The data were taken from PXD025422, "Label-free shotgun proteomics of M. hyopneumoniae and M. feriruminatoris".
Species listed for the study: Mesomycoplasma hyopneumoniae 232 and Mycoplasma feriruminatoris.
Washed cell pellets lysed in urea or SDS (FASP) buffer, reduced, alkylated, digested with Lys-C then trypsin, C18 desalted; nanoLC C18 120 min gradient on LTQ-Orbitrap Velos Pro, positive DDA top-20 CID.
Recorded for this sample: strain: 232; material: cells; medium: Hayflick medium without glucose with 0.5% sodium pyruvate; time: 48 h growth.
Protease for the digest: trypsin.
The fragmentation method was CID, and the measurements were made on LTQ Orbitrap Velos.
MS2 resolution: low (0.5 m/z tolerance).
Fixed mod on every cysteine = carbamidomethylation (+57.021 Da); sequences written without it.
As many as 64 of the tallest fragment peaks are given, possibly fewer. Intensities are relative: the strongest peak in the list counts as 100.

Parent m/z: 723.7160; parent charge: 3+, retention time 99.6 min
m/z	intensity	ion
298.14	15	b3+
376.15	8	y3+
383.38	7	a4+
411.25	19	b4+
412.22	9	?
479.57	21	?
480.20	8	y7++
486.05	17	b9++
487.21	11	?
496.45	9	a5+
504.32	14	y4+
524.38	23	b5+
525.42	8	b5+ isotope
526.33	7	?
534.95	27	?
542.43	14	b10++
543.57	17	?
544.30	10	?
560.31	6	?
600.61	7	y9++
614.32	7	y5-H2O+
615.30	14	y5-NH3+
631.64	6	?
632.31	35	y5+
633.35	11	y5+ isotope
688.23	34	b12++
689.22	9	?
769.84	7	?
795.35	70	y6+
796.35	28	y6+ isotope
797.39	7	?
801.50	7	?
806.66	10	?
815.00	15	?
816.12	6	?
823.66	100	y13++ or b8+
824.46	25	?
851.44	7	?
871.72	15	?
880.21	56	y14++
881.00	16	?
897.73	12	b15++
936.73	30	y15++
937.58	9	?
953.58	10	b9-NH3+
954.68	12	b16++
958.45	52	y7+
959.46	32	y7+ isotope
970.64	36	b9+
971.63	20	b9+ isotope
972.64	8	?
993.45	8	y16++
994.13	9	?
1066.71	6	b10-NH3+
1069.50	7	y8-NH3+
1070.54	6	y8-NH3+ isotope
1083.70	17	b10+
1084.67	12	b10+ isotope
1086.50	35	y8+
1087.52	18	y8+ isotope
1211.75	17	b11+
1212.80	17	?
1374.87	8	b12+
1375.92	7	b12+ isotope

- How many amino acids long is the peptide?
  Length: 18 residues.

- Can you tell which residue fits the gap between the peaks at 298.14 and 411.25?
  They sit 113.11 apart, and that matches leucine or isoleucine (L/I) (residue mass 113.08).

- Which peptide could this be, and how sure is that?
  {"LAILLGNQFIQYYQQNDK": 0.99}

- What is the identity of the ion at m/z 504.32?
  The identity of the m/z 504.32 peak is y4+: the last 4 residues (QNDK), charge 1+.

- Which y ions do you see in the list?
  y3, y4, y5, y6, y7, y8, y9, y14, y15 and y16.

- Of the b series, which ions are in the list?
  b3, b4, b5, b9, b10, b11, b12, b15 and b16.

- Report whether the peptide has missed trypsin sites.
  There are none.